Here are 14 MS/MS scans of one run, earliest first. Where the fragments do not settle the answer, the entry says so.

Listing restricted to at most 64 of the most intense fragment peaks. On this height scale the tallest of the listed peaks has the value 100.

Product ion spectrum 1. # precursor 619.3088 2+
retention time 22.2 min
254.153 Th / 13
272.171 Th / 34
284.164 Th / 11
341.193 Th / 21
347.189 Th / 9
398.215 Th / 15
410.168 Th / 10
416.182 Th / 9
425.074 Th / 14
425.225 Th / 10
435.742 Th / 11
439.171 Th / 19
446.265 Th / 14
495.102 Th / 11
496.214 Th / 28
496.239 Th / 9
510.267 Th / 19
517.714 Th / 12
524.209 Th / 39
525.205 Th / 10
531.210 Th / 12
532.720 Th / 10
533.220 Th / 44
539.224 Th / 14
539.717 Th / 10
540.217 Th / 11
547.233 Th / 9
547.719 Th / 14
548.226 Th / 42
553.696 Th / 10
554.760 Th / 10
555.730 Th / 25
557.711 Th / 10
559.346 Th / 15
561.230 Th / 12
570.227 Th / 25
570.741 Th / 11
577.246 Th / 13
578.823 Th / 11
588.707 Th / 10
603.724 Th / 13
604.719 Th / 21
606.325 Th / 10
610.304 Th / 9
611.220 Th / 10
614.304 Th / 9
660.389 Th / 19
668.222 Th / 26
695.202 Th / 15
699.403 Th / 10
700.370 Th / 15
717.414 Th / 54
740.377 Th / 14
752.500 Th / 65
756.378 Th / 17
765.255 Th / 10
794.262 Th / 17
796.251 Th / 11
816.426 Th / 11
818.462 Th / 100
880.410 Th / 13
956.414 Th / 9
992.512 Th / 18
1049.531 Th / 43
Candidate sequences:
- STGC[Propionamide]TGTLVAEK: 99%
Intensity explained: 25%
Bond coverage: 8 of 11
Precursor neutral mass: 1236.603 Da
Stretches of unproven order: S1-T2, A10-K12
Fragment annotation: y3 (347.19), y4 (446.27), y5 (559.35), p-H2O^2 (610.30), y6 (660.39), y7-H2O (699.40), y7 (717.41), y8 (818.46), y9 (992.51), y10 (1049.53)

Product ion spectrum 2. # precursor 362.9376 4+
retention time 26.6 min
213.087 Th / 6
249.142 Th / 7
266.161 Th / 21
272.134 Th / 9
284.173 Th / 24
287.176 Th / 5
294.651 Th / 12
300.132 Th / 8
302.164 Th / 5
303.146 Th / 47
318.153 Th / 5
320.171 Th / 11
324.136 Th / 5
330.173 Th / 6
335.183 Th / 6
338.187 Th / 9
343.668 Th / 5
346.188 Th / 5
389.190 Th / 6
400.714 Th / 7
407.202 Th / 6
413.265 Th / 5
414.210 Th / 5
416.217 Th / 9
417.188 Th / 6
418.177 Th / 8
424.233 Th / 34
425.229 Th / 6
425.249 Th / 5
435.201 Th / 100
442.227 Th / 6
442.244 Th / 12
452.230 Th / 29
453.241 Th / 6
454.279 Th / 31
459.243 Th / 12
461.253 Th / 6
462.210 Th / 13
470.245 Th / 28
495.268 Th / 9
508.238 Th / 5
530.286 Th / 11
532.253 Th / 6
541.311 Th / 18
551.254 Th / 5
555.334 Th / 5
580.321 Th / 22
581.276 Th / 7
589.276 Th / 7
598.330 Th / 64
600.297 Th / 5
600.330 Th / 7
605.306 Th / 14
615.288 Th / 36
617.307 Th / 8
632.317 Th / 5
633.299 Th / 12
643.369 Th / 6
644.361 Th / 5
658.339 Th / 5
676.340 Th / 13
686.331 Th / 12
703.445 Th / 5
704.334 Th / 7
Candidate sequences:
- YRDPTAFGSGIHK: 99%
Intensity explained: 60%
Bond coverage: 9 of 12
Precursor neutral mass: 1447.721 Da
Stretches of unproven order: Y1-R2, G10-I11, H12-K13
Fragment annotation: internal DP (213.09), y7^3 (249.14), y2-H2O (266.16), internal RD (272.13), y2 (284.17), b2-H2O (302.16), b2-NH3 (303.15), b2 (320.17), b6-H2O^2 (343.67), a3 (407.20), b3-H2O (417.19), b3-NH3 (418.18), b3 (435.20), y4 (454.28), y9^2 (459.24), b4 (532.25), y5 (541.31), y6-H2O (580.32), y6 (598.33), a5 (605.31), b5-H2O (615.29), b5 (633.30), a6 (676.34), b6-H2O (686.33), b6 (704.33)

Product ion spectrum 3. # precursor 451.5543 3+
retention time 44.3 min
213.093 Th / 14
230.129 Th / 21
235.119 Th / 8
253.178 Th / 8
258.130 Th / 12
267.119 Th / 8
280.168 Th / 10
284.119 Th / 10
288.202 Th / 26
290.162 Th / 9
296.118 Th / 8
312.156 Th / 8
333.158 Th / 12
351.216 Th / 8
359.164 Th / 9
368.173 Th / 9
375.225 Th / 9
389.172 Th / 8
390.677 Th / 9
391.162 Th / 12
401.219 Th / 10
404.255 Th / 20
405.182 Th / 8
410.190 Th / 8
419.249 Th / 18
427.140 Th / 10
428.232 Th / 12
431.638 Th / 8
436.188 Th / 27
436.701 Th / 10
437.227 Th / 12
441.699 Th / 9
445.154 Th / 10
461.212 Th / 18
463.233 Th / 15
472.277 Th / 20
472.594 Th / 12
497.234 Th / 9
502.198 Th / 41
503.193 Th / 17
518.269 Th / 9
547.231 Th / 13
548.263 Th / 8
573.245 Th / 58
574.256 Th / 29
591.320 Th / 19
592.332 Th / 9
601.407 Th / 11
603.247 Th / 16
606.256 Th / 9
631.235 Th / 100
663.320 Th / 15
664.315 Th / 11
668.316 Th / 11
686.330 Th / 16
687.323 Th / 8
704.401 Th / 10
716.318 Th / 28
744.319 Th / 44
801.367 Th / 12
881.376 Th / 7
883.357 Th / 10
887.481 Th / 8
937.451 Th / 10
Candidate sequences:
- QFEDE[Dehydrated]LHPDLK: 15%
- QFED[Dehydrated]ELHPDLK: 10%
- QFE[Dehydrated]DELHPDLK: 5%
The fragments leave the site open.
Precursor neutral mass: 1351.641 Da
Fragment annotation (first sequence): y3 (375.23), y4 (472.28), b4-H2O (502.20), b9^2 (547.23), y5-H2O (591.32), b5 (631.24), y6-H2O (704.40), b6 (744.32), b7 (881.38)

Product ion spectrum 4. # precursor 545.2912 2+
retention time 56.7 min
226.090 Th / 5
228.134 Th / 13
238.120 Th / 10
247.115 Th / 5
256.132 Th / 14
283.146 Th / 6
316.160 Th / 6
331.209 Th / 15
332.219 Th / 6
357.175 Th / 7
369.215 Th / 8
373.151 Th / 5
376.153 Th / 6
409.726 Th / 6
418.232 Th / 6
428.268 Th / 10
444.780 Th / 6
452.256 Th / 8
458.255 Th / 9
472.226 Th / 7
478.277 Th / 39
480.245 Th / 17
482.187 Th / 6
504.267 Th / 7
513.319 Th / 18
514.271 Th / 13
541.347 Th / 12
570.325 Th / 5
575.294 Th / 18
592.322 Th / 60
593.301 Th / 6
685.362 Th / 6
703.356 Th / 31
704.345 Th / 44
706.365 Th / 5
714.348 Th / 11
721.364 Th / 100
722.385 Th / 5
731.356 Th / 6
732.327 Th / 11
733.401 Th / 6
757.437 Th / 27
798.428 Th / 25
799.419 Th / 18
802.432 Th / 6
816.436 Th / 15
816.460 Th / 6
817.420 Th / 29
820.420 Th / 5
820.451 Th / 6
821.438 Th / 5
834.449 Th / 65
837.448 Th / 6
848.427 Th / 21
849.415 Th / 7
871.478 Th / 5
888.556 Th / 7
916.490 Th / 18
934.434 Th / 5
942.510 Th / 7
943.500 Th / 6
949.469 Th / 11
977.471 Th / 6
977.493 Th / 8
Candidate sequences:
- S[Dehydrated]SVLENFVGR: 45%
- SS[Dehydrated]VLENFVGR: 45%
The fragments leave the site open.
Precursor neutral mass: 1088.568 Da
Fragment annotation (first sequence): a3 (228.13), b3-H2O (238.12), b3 (256.13), y3 (331.21), internal LEN (357.18), b4 (369.22), y8-H2O^2 (458.26), y4 (478.28), b5-H2O (480.25), y5-NH3 (575.29), y5 (592.32), y6-H2O (703.36), y6-NH3 (704.35), y6 (721.36), y7-H2O (816.44), y7-NH3 (817.42), y7 (834.45), y8-NH3 (916.49)

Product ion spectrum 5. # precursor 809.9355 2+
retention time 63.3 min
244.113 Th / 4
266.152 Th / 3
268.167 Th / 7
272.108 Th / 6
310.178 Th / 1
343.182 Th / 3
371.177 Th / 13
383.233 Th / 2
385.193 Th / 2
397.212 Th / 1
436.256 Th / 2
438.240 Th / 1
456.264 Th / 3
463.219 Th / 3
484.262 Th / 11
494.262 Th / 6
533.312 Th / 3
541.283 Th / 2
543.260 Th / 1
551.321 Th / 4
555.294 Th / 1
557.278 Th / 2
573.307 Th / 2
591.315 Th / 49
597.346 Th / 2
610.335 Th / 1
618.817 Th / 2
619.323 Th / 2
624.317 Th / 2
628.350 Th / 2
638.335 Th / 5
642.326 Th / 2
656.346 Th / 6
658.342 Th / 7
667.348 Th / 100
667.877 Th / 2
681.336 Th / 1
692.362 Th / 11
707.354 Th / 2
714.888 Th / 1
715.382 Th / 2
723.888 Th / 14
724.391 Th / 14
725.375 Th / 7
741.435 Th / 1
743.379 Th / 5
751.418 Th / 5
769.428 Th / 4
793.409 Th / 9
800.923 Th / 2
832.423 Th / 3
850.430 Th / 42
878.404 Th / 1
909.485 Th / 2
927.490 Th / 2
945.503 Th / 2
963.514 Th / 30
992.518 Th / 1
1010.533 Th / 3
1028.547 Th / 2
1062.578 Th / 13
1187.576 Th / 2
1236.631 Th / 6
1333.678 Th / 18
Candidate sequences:
- ATLPC[Propionamide]VLGTTPPSYK: 99%
Intensity explained: 89%
Bond coverage: 12 of 14
Precursor neutral mass: 1617.856 Da
Stretches of unproven order: A1-T2, Y14-K15
Fragment annotation: internal PC[Propionamide]-CO (244.11), b3-H2O (268.17), internal PC[Propionamide] (272.11), y2 (310.18), internal PC[Propionamide]V (371.18), b4 (383.23), internal LPC[Propionamide] (385.19), y3 (397.21), internal LPC[Propionamide]V (484.26), y4 (494.26), internal PC[Propionamide]VLG (541.28), b5 (557.28), y5-H2O (573.31), y5 (591.32), y11^2 (618.82), y11^2 iso1 (619.32), a6 (628.35), b6-H2O (638.34), internal PC[Propionamide]VLGT (642.33), b6 (656.35), y12-H2O^2 (658.34), y12^2 (667.35), y6 (692.36), y13-H2O^2 (714.89), y13-NH3^2 (715.38), y13^2 (723.89), y13^2 iso1 (724.39), a7 (741.44), b7-H2O (751.42), b7 (769.43), y7 (793.41), p-H2O^2 (800.92), y8-H2O (832.42), y8 (850.43), b9-H2O (909.49), b9 (927.49), y9-H2O (945.50), y9 (963.51), b10-H2O (1010.53), b10 (1028.55), y10 (1062.58), y11 (1236.63), y12 (1333.68)

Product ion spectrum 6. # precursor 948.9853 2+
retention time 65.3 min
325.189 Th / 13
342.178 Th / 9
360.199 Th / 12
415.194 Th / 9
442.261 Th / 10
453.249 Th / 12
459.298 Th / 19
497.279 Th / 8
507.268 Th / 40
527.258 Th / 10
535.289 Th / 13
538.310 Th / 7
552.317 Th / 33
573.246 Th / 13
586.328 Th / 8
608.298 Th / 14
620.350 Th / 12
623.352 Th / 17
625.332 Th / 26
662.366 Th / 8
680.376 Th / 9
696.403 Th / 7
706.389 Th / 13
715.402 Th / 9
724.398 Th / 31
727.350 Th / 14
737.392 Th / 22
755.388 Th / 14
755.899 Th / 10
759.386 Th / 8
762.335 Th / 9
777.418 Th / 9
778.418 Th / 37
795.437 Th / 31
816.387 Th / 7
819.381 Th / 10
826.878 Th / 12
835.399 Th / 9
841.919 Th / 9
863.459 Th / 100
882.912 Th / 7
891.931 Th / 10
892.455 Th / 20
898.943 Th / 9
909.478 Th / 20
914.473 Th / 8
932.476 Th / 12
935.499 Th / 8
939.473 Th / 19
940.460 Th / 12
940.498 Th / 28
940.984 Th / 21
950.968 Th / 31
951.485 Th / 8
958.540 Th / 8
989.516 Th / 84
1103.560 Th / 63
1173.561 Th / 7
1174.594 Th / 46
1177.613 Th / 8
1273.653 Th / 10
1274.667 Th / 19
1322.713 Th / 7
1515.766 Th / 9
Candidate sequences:
- NQGC[Propionamide]DRIIFTGLFANR selected as M+1: 35%
Precursor neutral mass: 1895.956 Da (M+1 peak)
Fragment annotation: y3 (360.20), y4 (507.27), y5 (620.35), y7 (778.42), p-H2O^2 (939.47)

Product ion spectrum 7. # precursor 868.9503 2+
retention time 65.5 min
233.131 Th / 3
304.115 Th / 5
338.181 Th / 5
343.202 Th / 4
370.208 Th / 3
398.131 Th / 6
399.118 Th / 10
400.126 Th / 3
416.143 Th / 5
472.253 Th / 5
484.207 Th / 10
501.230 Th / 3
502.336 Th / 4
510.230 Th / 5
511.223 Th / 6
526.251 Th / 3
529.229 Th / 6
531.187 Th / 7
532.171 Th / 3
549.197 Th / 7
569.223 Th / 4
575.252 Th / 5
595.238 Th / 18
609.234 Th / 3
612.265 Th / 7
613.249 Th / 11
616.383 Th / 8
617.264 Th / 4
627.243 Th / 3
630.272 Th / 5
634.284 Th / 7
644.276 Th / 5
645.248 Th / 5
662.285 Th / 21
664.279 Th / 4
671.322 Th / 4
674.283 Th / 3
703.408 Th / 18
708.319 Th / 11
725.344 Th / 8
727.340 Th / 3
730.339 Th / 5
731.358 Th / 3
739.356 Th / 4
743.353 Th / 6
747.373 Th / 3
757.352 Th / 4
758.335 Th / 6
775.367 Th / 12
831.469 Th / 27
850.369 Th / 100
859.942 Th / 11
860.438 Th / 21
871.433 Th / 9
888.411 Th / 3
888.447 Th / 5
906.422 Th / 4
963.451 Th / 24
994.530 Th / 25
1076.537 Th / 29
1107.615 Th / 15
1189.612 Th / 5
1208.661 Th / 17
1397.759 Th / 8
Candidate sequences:
- QDGDLTLYQSNTILR: 99%
Intensity explained: 36%
Bond coverage: 8 of 14
Precursor neutral mass: 1735.886 Da
Stretches of unproven order: Q1-D4, T12-R15
Fragment annotation: b4-H2O (398.13), b4-NH3 (399.12), b4 (416.14), a5 (501.23), y4 (502.34), b5 (529.23), b6-H2O (612.27), b6-NH3 (613.25), y5 (616.38), b6 (630.27), y6 (703.41), b7-H2O (725.34), b7 (743.35), y7 (831.47), p-H2O^2 (859.94), p-NH3^2 (860.44), b8-H2O (888.41), b8 (906.42), y8 (994.53), y9 (1107.62), y10 (1208.66)

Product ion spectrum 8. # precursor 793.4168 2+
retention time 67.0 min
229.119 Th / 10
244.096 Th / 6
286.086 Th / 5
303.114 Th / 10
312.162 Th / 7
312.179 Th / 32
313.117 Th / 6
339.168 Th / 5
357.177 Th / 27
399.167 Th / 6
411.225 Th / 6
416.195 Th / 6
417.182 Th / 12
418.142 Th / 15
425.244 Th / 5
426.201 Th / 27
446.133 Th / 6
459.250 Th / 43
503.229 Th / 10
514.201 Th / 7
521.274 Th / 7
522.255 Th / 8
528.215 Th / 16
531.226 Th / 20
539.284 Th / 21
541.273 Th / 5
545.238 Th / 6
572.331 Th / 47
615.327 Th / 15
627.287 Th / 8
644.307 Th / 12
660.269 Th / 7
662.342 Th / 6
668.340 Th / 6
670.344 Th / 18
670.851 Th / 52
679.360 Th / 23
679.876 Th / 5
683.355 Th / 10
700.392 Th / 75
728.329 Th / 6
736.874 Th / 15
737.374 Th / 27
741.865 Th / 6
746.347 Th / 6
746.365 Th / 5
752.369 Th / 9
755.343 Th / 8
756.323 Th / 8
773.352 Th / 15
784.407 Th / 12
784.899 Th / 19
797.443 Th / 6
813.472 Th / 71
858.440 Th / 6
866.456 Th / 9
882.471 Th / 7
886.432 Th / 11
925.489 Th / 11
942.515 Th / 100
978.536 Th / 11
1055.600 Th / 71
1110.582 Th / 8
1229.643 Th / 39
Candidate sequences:
- LDQC[Propionamide]LELQLFHR: 99%
Intensity explained: 77%
Bond coverage: 10 of 11
Precursor neutral mass: 1584.819 Da
Stretches of unproven order: H11-R12
Fragment annotation: b2 (229.12), internal QC[Propionamide] (303.11), y2 (312.18), b3-H2O (339.17), b3 (357.18), internal C[Propionamide]LE-H2O (399.17), internal QC[Propionamide]L (416.20), internal C[Propionamide]LE (417.18), internal DQC[Propionamide] (418.14), y3 (459.25), a4 (503.23), b4-NH3 (514.20), b4 (531.23), internal QC[Propionamide]LE (545.24), y4 (572.33), y9^2 (615.33), b5-NH3 (627.29), b5 (644.31), y10-H2O^2 (670.34), y10-NH3^2 (670.85), y10^2 (679.36), y5-NH3 (683.36), y5 (700.39), y11^2 (736.87), b6-H2O (755.34), b6-NH3 (756.32), b6 (773.35), p-H2O^2 (784.41), p-NH3^2 (784.90), y6 (813.47), a7 (858.44), b7 (886.43), y7-NH3 (925.49), y7 (942.52), y8 (1055.60), y9 (1229.64)

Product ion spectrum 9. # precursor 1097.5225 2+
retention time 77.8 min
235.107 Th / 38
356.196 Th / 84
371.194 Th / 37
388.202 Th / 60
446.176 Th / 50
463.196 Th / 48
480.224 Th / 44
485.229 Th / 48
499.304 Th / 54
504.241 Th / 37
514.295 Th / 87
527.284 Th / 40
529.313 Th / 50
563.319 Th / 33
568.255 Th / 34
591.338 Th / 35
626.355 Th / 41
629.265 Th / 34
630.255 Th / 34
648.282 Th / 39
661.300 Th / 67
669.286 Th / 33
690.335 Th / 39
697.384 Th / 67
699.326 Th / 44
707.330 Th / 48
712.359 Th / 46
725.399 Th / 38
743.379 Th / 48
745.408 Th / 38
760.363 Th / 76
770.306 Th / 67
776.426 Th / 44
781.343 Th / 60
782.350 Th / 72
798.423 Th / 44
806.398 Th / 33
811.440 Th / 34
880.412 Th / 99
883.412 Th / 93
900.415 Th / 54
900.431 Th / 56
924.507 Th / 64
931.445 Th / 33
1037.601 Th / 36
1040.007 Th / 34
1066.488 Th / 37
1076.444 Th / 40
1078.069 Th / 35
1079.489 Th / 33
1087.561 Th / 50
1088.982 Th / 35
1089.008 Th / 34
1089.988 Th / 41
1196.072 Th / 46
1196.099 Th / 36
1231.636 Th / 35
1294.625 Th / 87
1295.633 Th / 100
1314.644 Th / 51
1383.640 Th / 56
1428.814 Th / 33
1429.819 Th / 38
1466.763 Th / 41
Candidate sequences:
- VNAAMN[Deamidated]GQLPFAVVGSM[Oxidation]DEVK: 40%
Precursor neutral mass: 2193.030 Da
Fragment annotation: b4 (356.20), b8-NH3 (770.31), y7 (781.34), y8 (880.41), b9-NH3 (883.41), b9 (900.43), p-NH3^2 (1089.01), y12 (1294.63), y12 iso1 (1295.63), b13 (1314.64)

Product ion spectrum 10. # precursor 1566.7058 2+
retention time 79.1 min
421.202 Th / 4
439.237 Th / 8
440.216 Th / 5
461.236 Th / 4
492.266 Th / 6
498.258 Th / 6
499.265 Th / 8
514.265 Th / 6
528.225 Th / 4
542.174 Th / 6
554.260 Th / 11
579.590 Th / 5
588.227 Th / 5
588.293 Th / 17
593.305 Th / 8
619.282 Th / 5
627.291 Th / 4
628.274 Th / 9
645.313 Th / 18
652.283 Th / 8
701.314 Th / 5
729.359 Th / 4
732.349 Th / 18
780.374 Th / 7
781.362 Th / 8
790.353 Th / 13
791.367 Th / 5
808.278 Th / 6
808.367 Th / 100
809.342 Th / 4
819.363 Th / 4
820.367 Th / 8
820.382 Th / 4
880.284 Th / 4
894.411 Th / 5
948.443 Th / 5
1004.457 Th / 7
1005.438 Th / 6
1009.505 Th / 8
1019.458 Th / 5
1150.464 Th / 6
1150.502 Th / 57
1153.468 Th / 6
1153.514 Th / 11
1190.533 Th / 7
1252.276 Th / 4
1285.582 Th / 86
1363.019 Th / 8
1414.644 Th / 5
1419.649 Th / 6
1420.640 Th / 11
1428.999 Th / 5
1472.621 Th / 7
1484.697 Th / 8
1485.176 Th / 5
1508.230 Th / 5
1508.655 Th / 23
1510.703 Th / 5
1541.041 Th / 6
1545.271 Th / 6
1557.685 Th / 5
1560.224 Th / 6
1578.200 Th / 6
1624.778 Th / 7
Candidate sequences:
- LYQSAGGMPGGMPGGFPGGGAPPSGGASSGPTIEE: 90%
Intensity explained: 54%
Bond coverage: 10 of 34
Precursor neutral mass: 3131.397 Da
Stretches of unproven order: L1-M8, P9-G11, P13-F16, P17-A21, P22-S24, G25-A27, P31-E35
Fragment annotation: y5 (588.29), y6-H2O (627.29), y6 (645.31), y7 (732.35), a8 (780.37), b8-H2O (790.35), b8 (808.37), y8 (819.36), y11 (1004.46), b11 (1019.46), b12 (1150.50), y14 (1285.58), b16 (1508.66), p-H2O^2 (1557.69)

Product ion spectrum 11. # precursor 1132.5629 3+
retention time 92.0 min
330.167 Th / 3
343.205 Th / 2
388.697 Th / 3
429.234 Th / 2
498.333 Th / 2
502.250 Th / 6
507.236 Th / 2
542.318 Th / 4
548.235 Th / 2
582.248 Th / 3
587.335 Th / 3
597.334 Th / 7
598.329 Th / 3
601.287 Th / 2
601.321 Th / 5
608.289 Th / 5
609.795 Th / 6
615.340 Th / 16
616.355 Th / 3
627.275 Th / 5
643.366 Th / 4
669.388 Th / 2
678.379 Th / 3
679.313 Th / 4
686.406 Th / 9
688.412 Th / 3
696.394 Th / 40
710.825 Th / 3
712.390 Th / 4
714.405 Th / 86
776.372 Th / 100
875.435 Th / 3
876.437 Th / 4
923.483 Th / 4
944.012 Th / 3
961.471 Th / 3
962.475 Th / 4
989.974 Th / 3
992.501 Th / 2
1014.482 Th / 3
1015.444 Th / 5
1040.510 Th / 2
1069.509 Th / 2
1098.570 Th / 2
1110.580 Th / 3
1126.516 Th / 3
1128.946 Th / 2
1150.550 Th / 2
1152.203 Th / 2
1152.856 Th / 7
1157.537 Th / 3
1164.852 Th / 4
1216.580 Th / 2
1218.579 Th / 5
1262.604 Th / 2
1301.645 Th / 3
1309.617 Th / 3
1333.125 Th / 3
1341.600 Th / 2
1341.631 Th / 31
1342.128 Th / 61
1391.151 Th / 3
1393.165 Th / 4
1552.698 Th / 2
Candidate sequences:
- ATLTDLVPGTEYGVGISAVMN[Deamidated]SQQSVPATM[Oxidation]NAR: 65%
Precursor neutral mass: 3394.667 Da
Fragment annotation: internal LTD (330.17), internal TDLV (429.23), b5 (502.25), y4 (507.24), internal PGTEY (548.24), b6-H2O (597.33), y11-NH3^2 (601.29), y5 (608.29), y11^2 (609.80), b6 (615.34), y6 (679.31), a7 (686.41), b7-H2O (696.39), y13^2 (710.83), b7 (714.41), y7 (776.37), y8 (875.44), y18^2 (961.47), y9 (962.48), y19^2 (989.97), b11 (1098.57), y11 (1218.58), y26-NH3^2 (1333.13), y26^2 (1341.63), y26^2 iso1 (1342.13), y27^2 (1391.15)

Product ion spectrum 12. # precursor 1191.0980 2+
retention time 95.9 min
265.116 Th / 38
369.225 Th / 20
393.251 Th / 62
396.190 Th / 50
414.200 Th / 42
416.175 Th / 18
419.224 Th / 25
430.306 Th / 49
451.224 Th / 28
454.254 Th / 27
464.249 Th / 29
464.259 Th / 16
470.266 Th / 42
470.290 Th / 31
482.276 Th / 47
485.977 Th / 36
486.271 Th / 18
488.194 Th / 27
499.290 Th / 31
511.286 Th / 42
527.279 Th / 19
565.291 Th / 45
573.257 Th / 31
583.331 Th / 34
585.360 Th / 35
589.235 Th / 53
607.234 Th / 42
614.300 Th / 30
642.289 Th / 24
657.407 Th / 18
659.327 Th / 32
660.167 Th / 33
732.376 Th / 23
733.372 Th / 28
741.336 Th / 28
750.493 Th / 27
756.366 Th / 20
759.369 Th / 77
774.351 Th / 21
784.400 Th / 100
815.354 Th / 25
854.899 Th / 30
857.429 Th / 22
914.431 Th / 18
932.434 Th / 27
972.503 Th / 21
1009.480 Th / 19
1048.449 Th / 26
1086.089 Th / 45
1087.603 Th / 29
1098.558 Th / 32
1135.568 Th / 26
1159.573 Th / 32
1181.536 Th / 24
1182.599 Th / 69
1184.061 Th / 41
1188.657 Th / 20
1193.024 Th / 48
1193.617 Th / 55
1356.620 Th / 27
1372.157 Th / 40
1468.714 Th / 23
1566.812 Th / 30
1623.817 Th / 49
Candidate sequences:
- AGN[Deamidated]GLLMTPC[Propionamide]YTANFVAPEVLK: 75%
Precursor neutral mass: 2380.181 Da
Fragment annotation: b5-H2O (396.19), b5 (414.20), y4-H2O (470.29), a6 (499.29), b6 (527.28), y5 (585.36), b8 (759.37), y10 (1087.60), p-NH3^2 (1182.60), y11 (1188.66)

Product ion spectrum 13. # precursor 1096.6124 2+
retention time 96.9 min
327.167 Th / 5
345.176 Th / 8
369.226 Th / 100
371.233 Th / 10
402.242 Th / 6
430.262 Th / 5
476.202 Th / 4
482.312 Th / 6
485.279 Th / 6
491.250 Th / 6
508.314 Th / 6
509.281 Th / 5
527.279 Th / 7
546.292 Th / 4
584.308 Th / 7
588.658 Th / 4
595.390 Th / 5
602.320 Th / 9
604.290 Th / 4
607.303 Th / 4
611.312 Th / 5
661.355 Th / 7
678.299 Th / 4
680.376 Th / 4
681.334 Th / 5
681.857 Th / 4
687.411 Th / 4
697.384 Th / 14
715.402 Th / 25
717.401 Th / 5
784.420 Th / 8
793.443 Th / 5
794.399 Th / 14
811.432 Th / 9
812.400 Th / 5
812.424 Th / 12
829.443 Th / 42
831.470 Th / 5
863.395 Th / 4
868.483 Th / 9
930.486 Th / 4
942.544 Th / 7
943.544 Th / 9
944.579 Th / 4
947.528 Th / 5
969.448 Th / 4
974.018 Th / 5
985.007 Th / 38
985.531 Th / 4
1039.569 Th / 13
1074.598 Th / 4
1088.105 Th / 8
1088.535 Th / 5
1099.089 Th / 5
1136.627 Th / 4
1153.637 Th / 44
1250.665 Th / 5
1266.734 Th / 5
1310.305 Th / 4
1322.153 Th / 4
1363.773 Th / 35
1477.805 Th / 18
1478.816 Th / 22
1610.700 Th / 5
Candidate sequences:
- SGLSISGLNPLPNPSYLLPPR: 99%
Intensity explained: 62%
Bond coverage: 11 of 20
Precursor neutral mass: 2191.210 Da
Stretches of unproven order: S1-S4, I5-G7, P14-Y16, P19-R21
Fragment annotation: b4-H2O (327.17), b4 (345.18), y3 (369.23), y4 (482.31), b6-H2O (527.28), b7-H2O (584.31), y5 (595.39), b7 (602.32), b8-H2O (697.38), b8 (715.40), b9-H2O (811.43), b9-NH3 (812.42), b9 (829.44), y8 (942.54), b11 (1039.57), p-NH3^2 (1088.11), b12 (1136.63), y10 (1153.64), b13 (1250.67), y11 (1266.73), y12 (1363.77), y13 (1477.81), y13 iso1 (1478.82)

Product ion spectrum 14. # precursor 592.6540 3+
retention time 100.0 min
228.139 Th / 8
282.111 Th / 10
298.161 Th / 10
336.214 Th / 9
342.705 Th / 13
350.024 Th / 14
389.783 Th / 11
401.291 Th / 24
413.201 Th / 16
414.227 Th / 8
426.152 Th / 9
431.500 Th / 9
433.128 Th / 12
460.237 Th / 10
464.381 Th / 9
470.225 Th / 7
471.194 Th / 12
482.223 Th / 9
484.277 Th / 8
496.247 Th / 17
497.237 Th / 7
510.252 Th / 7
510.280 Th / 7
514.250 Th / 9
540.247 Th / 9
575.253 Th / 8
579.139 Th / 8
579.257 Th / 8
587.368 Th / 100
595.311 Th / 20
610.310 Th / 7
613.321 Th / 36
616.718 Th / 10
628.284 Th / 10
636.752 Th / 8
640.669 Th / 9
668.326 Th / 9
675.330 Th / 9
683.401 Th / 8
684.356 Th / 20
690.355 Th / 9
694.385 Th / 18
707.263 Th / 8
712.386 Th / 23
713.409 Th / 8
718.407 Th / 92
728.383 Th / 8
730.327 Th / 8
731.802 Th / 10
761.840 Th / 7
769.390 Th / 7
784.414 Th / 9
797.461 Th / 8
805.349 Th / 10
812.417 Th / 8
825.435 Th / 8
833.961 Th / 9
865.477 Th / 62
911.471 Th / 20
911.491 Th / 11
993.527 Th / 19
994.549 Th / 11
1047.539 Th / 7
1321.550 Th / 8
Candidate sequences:
- VPSDITVAQFMWIIR: 99%
Intensity explained: 47%
Bond coverage: 7 of 14
Precursor neutral mass: 1774.940 Da
Stretches of unproven order: V1-T6, I13-R15
Fragment annotation: y3 (401.29), internal PSDI (413.20), internal PSDIT (514.25), y4 (587.37), b6-H2O (595.31), b6 (613.32), b7-H2O (694.39), b7 (712.39), y5 (718.41), y6 (865.48), b9 (911.49), y7 (993.53), y8-NH3 (1047.54)

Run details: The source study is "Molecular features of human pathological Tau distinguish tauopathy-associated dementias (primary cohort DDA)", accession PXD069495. Sample: Homo sapiens. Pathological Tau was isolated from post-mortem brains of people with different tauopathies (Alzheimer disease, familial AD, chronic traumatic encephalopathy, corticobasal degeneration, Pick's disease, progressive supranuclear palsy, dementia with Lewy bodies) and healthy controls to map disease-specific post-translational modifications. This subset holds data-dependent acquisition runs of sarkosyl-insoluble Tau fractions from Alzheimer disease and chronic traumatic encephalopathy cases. Experimental condition: material: cerebral cortex; clinical group: Alzheimer disease; extract: sarkosyl-insoluble fraction. Proteolytic enzyme: trypsin. Acquisition was done on timsTOF Pro.